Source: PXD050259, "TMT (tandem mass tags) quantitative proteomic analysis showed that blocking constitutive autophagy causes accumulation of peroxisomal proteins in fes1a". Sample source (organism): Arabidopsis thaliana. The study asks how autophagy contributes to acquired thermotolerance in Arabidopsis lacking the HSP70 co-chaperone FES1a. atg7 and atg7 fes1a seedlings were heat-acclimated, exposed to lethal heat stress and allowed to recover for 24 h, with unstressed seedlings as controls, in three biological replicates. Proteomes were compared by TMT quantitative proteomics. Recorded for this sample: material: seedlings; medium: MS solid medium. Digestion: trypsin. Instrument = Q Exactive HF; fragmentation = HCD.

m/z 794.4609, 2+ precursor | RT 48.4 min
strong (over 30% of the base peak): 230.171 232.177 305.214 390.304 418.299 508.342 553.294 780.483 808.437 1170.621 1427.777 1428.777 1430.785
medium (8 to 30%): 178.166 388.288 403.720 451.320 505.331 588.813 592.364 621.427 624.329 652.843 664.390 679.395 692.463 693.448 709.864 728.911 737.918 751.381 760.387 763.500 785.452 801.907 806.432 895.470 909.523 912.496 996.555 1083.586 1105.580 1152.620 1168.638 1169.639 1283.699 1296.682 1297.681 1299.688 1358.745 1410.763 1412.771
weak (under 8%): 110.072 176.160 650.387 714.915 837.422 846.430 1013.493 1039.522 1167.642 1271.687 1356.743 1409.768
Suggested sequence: [+304.2071]-ISSSESK[+304.2071]EL
Probability: 0.99
Other possibilities: -
Modified residues: a TMTpro tag on the N-terminus and a TMTpro tag on K7 | Formula: C56[13C]14H120N12[15N]4O24 | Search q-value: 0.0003 | Neutral mass: 1586.907 Da | Residues whose order the peaks leave open: none
Marked peaks:
mz,ion
305.21,whole tag
390.30,a(1)+
418.30,b(1)+
505.33,b(2)+
592.36,b(3)+
664.39,b(7)++
679.40,b(4)+
693.45,y(3)+
728.91,b(8)++
780.48,y(4)+
785.45,parent-H2O++
808.44,b(5)+
895.47,b(6)+
909.52,y(5)+
996.56,y(6)+
1083.59,y(7)+
1170.62,y(8)+
Looks chimeric with: [+304.2071]-ERTDALDAAGNTTAAIGK[+304.2071] (3+), giving y(1)+ 451.32, y(2)+ 508.34, y(3)+ 621.43, y(4)+ 692.46, y(5)+ 763.50, b(4)+ 806.43, b(7)+ 1105.58